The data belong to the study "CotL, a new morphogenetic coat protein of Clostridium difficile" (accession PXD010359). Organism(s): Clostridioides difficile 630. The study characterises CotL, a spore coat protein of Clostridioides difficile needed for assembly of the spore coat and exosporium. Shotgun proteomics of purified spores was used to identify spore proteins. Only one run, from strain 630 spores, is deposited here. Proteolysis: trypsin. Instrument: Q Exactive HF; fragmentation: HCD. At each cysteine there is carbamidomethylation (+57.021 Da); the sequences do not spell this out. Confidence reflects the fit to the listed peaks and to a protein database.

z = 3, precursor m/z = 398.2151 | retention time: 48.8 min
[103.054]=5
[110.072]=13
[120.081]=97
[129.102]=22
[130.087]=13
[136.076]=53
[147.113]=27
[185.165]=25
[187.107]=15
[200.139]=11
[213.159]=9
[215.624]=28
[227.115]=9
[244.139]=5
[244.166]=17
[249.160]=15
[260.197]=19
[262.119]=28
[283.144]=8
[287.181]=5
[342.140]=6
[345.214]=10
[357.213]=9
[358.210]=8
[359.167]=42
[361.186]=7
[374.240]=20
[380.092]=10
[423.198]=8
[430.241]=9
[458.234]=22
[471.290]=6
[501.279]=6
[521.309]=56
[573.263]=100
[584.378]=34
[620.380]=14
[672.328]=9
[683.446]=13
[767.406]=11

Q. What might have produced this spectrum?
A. SRDVDVFNLK
ID confidence: 0.99

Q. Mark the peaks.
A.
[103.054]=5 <?>
[110.072]=13 <?>
[120.081]=97 <F immonium>
[129.102]=22 <y1-H2O>
[130.087]=13 <y1-NH3>
[136.076]=53 <?>
[147.113]=27 <y1>
[185.165]=25 <?>
[187.107]=15 <?>
[200.139]=11 <?>
[213.159]=9 <?>
[215.624]=28 <?>
[227.115]=9 <b2-NH3>
[244.139]=5 <b2>
[244.166]=17 <?>
[249.160]=15 <?>
[260.197]=19 <y2>
[262.119]=28 <internal FN>
[283.144]=8 <?>
[287.181]=5 <?>
[342.140]=6 <b3-NH3>
[345.214]=10 <?>
[357.213]=9 <y3-NH3>
[358.210]=8 <?>
[359.167]=42 <b3>
[361.186]=7 <internal VFN>
[374.240]=20 <y3>
[380.092]=10 <?>
[423.198]=8 <?>
[430.241]=9 <a4>
[458.234]=22 <b4>
[471.290]=6 <?>
[501.279]=6 <?>
[521.309]=56 <y4>
[573.263]=100 <b5>
[584.378]=34 <?>
[620.380]=14 <y5>
[672.328]=9 <b6>
[683.446]=13 <?>
[767.406]=11 <?>
Likely co-fragmented peptide: IVLLNPK [z=2] - 213.159 (b2), 244.166 (y2), 358.210 (y3), 471.290 (y4), 584.378 (y5), 683.446 (y6)